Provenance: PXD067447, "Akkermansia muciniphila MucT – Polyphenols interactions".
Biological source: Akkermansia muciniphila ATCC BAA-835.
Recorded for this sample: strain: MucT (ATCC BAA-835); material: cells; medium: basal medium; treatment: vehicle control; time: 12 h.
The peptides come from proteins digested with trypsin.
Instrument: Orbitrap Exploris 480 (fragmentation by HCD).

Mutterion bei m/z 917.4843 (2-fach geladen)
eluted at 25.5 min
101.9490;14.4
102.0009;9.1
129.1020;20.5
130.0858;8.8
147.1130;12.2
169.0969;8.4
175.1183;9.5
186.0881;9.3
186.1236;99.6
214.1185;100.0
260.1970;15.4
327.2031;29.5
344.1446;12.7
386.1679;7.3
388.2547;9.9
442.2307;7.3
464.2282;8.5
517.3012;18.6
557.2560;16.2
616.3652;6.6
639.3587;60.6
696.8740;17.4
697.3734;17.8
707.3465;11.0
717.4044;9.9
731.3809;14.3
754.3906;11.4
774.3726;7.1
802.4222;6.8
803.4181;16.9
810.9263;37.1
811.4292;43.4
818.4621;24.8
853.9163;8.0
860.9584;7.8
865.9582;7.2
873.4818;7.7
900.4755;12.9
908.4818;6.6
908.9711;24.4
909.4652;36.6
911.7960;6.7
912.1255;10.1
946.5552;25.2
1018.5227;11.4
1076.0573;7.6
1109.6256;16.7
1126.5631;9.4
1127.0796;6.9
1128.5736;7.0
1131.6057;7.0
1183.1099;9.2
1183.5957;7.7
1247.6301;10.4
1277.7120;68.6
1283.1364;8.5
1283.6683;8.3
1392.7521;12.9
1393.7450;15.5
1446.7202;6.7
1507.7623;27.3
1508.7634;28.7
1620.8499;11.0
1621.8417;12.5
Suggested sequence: NVIDDPAYKTTVEQLK
Match confidence: near certain, 99%
Modifications: none
Chemical formula: C81H132N20O28
Calculated mass: 1832.9520 Da
Matched intensity: 76%
Cleavages seen: 12 of 15
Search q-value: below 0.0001
From protein: Sulfatase (Amuc_1074, B2UR15)
Order not shown by the fragments: N1-V2, P6-A7
Peak assignments:
m/z 147.11: y1
m/z 260.20: y2
m/z 388.25: y3
m/z 517.30: y4
m/z 616.37: y5
m/z 818.46: y7
m/z 946.56: y8
m/z 1109.63: y9
m/z 1277.71: y11
m/z 639.36: y11(2+)
m/z 1392.75: y12
m/z 696.87: y12(2+)
m/z 1507.76: y13
m/z 754.39: y13(2+)
m/z 1620.85: y14
m/z 810.93: y14(2+)
m/z 214.12: b2
m/z 327.20: b3
m/z 442.23: b4
m/z 557.26: b5
m/z 1446.72: b13
m/z 129.10: y1-18
m/z 130.09: y1-17
m/z 802.42: y14-17(2+)
m/z 186.12: a2
m/z 908.48: parent-18(2+)
m/z 908.97: parent-17(2+)
m/z 169.10: int PA
m/z 344.14: int IDD
m/z 697.37: y12(2+) 13C
m/z 811.43: y14(2+) 13C
m/z 909.47: parent-17(2+) 13C
m/z 1393.75: y12 13C
m/z 1508.76: y13 13C
m/z 1621.84: y14 13C